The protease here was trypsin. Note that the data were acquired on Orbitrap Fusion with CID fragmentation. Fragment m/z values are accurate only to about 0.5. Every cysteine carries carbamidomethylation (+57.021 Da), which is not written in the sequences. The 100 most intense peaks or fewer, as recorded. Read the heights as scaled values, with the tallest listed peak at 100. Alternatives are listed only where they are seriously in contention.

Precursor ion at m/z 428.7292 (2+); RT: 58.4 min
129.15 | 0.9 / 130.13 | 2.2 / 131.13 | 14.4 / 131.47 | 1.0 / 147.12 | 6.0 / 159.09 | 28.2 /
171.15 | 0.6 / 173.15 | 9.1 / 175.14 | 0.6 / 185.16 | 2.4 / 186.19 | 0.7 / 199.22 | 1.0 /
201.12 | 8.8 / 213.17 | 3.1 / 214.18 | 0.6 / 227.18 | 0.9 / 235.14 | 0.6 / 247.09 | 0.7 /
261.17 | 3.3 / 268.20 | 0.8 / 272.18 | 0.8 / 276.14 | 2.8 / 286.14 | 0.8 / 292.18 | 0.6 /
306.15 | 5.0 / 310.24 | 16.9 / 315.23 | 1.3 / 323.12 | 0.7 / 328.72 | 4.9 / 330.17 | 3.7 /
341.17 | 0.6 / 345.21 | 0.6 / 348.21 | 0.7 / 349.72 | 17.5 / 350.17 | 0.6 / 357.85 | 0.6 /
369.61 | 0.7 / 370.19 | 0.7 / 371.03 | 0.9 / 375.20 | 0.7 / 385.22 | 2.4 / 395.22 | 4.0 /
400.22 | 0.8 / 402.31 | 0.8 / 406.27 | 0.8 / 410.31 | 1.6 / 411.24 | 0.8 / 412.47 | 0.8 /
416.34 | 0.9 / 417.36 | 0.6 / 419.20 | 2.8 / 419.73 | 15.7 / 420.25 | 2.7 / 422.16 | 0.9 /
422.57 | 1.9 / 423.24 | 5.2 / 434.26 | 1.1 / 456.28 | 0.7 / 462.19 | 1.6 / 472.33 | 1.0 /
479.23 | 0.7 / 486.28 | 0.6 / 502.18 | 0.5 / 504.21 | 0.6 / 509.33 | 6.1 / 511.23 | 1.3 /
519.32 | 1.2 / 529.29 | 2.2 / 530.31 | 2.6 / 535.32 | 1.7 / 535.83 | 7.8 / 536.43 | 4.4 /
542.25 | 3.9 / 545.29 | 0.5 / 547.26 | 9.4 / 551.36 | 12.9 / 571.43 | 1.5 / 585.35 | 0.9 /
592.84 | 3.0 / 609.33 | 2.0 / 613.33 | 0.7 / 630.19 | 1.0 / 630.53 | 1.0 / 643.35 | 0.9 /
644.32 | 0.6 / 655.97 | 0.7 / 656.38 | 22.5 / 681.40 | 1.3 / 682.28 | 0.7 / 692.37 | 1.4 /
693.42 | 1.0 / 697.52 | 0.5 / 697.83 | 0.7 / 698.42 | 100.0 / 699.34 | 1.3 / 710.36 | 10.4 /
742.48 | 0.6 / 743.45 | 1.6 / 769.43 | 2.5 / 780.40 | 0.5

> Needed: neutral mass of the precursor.
855.444 Da, where the mass equals 2 times (m/z − 1.00728).

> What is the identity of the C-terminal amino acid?
Residue: lysine (K).

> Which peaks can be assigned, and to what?
147.12 → y_1
310.24 → y_2
423.24 → y_3
551.36 → y_4
276.14 → y_4^2
698.42 → y_5
349.72 → y_5^2
769.43 → y_6
385.22 → y_6^2
159.09 → b_2
306.15 → b_3
547.26 → b_5
710.36 → b_6
130.13 → y_1-NH3
529.29 → b_5-H2O
530.31 → b_5-NH3
131.13 → a_2
419.73 → parent-H2O^2
699.34 → y_5 isotope

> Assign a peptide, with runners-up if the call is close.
{"SAFQLYK": 0.99}

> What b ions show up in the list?
b2, b3, b5 and b6.

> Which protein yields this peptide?
Uncharacterized protein (AB1Y20_019525, A0AB34JUC5), residues 252 to 258 (shared; other genes: 8).